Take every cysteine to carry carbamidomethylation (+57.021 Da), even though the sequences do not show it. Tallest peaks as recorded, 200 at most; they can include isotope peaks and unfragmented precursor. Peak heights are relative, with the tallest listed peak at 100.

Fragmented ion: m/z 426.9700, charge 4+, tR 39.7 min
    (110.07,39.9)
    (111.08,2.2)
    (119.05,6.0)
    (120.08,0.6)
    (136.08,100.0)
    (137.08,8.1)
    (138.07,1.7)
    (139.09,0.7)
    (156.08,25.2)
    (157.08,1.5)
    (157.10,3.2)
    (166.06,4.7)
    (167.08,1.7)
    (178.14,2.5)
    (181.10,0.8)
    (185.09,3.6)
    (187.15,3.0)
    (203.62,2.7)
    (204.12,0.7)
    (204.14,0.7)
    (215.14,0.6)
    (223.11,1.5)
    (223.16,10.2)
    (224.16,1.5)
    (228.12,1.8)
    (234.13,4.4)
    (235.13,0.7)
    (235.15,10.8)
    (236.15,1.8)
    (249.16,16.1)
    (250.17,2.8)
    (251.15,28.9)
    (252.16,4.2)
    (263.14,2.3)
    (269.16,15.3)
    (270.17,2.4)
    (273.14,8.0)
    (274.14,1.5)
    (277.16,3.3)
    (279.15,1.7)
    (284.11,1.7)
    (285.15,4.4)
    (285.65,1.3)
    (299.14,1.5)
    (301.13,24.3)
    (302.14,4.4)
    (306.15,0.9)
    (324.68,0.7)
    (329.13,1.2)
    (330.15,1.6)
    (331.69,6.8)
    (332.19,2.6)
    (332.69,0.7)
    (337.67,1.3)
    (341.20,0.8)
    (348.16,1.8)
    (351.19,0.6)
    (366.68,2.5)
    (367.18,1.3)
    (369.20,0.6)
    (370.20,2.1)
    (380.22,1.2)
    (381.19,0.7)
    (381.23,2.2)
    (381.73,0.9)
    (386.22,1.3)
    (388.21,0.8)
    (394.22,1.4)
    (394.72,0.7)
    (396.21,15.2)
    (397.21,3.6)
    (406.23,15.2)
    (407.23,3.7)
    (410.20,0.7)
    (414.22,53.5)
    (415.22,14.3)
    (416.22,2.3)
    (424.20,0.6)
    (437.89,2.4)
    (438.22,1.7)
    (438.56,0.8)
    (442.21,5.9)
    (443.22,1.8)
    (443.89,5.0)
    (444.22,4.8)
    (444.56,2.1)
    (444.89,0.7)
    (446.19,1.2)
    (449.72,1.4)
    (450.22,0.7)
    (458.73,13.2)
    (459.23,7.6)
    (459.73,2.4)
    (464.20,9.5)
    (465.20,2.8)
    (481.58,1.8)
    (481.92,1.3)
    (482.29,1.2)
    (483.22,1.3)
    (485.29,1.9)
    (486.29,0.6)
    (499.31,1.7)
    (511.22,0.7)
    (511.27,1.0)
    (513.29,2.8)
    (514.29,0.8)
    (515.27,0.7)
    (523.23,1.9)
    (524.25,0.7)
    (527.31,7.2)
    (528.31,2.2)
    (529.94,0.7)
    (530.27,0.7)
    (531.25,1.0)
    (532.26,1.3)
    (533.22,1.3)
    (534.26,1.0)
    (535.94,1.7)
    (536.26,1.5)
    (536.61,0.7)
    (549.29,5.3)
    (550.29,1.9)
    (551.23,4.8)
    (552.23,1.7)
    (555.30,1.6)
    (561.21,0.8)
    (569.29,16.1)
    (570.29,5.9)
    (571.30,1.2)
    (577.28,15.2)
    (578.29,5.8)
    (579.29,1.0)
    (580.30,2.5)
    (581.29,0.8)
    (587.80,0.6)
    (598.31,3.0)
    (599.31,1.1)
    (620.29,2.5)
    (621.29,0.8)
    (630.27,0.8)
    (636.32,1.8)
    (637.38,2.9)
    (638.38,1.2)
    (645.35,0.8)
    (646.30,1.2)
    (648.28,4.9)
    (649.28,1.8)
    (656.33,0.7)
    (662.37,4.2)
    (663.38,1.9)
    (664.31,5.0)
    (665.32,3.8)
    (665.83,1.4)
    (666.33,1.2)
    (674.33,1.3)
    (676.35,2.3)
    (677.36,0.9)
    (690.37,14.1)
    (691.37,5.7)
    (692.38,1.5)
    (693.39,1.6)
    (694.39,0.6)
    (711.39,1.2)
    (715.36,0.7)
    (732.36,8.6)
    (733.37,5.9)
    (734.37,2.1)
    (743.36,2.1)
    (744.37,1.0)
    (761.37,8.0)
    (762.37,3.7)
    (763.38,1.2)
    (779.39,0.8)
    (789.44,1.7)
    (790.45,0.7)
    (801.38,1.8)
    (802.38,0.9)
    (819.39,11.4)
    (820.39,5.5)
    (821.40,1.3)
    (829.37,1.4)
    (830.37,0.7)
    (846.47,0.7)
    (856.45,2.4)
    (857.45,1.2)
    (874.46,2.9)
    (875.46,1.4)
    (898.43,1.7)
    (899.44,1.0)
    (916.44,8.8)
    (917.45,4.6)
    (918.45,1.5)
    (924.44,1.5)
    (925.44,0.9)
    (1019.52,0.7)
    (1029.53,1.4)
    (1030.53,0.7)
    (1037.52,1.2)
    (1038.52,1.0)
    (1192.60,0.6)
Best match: VYLHYLPSYYHLH [0.90]
Elemental formula: C85H113N19O19
Theoretical neutral mass: 1703.8460 Da
Precursor error: +2.9 ppm
Matched intensity: 73%
Bond coverage: 12 of 12
Species: Homo sapiens
Residues the ladder does not order: none
Assigned peaks: 156.08 y1, 269.16 y2, 406.23 y3, 203.62 y3²⁺, 136.08 y3³⁺, 569.29 y4, 285.15 y4²⁺, 732.36 y5, 366.68 y5²⁺, 819.39 y6, 410.20 y6²⁺, 916.44 y7, 458.73 y7²⁺, 306.15 y7³⁺, 1029.53 y8, 515.27 y8²⁺, 1192.60 y9, 443.89 y10³⁺, 481.58 y11³⁺, 535.94 y12³⁺, 263.14 b2, 513.29 b4, 676.35 b5, 789.44 b6, 138.07 y1-H2O, 251.15 y2-H2O, 388.21 y3-H2O, 801.38 y6-H2O, 898.43 y7-H2O, 449.72 y7-H2O²⁺, 587.80 y9-H2O²⁺, 656.33 y10-H2O²⁺, 235.15 a2, 485.29 a4, 157.10 internal-PS-CO, 167.08 internal-PS-H2O, 185.09 internal-PS, 249.16 internal-YL-CO, 273.14 internal-HY-CO, 277.16 internal-YL, 301.13 internal-HY, 330.15 internal-PSY-H2O, 348.16 internal-PSY, 414.22 internal-YLH, 464.20 internal-YYH, 511.27 internal-HYLP, 527.31 internal-LHYL, 551.23 internal-SYYH, 577.28 internal-YLHY, 761.37 internal-PSYYHL, 110.07 imm H, 111.08 imm H isotope, 157.08 y1 isotope, 204.12 y3²⁺ isotope, 236.15 a2 isotope, 250.17 internal-YL-CO isotope, 252.16 y2-H2O isotope, 270.17 y2 isotope, 274.14 internal-HY-CO isotope, 285.65 y4²⁺ isotope, 302.14 internal-HY isotope, 367.18 y5²⁺ isotope, 407.23 y3 isotope, 415.22 internal-YLH isotope, 416.22 internal-YLH 2nd isotope, 444.22 y10³⁺ isotope, 444.56 y10³⁺ 2nd isotope, 444.89 y10³⁺ 3rd isotope, 450.22 y7-H2O²⁺ isotope, 459.23 y7²⁺ isotope, 459.73 y7²⁺ 2nd isotope, 465.20 internal-YYH isotope, 481.92 y11³⁺ isotope, 486.29 a4 isotope, 514.29 b4 isotope, 528.31 internal-LHYL isotope, 552.23 internal-SYYH isotope, 570.29 y4 isotope, 571.30 y4 2nd isotope, 578.29 internal-YLHY isotope, 579.29 internal-YLHY 2nd isotope, 677.36 b5 isotope, 733.37 y5 isotope, 734.37 y5 2nd isotope, 762.37 internal-PSYYHL isotope, 763.38 internal-PSYYHL 2nd isotope, 790.45 b6 isotope, 802.38 y6-H2O isotope, 820.39 y6 isotope, 821.40 y6 2nd isotope, 899.44 y7-H2O isotope, 917.45 y7 isotope, 918.45 y7 2nd isotope, 1030.53 y8 isotope

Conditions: The sample derives from Homo sapiens. Note that fragmentation was by HCD.